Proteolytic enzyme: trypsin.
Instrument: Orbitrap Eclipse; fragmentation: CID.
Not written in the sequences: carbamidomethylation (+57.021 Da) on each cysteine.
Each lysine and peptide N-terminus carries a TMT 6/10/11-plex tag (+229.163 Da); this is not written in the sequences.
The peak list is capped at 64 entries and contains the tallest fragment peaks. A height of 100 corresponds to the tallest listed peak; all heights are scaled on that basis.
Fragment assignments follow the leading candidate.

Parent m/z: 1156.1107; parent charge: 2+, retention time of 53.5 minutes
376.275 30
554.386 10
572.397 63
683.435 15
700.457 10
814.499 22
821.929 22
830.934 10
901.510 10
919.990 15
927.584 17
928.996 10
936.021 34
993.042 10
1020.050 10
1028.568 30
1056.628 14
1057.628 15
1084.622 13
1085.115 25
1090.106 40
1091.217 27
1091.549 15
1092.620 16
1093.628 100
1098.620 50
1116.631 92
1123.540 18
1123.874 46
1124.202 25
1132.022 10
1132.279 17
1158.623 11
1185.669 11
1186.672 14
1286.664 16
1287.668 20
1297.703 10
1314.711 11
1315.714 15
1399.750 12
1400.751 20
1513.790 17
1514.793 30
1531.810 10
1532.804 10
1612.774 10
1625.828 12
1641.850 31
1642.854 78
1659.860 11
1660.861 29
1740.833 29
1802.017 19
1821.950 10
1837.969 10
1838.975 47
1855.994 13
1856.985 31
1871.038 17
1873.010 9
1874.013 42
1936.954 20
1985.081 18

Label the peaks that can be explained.
376.275 y1, 554.386 y3-H2O, 572.397 y3, 683.435 y4-NH3, 700.457 y4, 814.499 y5, 927.584 y6, 1056.628 y7, 1057.628 y7 isotope, 1185.669 y8, 1186.672 y8 isotope, 1286.664 b7-H3PO4, 1287.668 b7-H3PO4 isotope, 1314.711 y9, 1315.714 y9 isotope, 1399.750 b8-H3PO4, 1400.751 b8-H3PO4 isotope, 1513.790 b9-H3PO4, 1514.793 b9-H3PO4 isotope, 1641.850 b10-H3PO4, 1837.969 b12-H3PO4

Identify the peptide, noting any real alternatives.
NS[+79.9663]KEEEEINQPVK
Certainty: 0.99

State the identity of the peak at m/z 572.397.
What appears at m/z 572.397 is y3, namely the last 3 residues (PVK), charge 1+.

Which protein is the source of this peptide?
Uncharacterized protein (PF3D7_0821400, Q8IB48), residues 18 to 30.

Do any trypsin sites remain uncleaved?
Total missed: 1 (after K3).

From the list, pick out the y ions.
y1, y3, y4, y5, y6, y7, y8 and y9.